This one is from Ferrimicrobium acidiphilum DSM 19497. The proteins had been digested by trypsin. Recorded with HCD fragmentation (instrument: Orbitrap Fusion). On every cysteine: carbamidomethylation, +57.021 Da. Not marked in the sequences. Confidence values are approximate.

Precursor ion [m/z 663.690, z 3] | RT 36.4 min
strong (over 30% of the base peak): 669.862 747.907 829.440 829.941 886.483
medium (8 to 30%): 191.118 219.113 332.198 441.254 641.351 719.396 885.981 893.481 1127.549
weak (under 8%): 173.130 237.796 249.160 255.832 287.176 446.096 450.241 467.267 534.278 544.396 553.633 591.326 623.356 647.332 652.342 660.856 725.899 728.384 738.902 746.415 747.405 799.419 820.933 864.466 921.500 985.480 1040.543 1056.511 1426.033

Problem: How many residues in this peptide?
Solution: 19 residues long.

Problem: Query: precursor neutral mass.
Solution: 1988.048 Da, the result of (m/z minus 1.00728) times 3.

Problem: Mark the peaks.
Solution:
- 441.254: y8(2+)
- 641.351: y12(2+)
- 669.862: y13(2+)
- 719.396: y14(2+)
- 747.907: y15(2+)
- 829.440: y16(2+)
- 885.981: y17(2+)
- 921.500: y18(2+)
- 219.113: b2
- 332.198: b3
- 864.466: y8-17
- 660.856: y13-18(2+)
- 738.902: y15-18(2+)
- 820.933: y16-17(2+)
- 191.118: a2
- 829.941: y16(2+) 13C
- 886.483: y17(2+) 13C

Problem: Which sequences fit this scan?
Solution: FALYGVGTLADTPRPGTPR
ID confidence: near certain

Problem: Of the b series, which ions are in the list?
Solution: b2 and b3.

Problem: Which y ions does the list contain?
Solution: y8, y12, y13, y14, y15, y16, y17 and y18.

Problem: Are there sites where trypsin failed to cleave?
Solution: Zero.

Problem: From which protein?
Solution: Integrase core domain protein (FEAC_30040, A0A0D8FQ37), residues 92 to 110.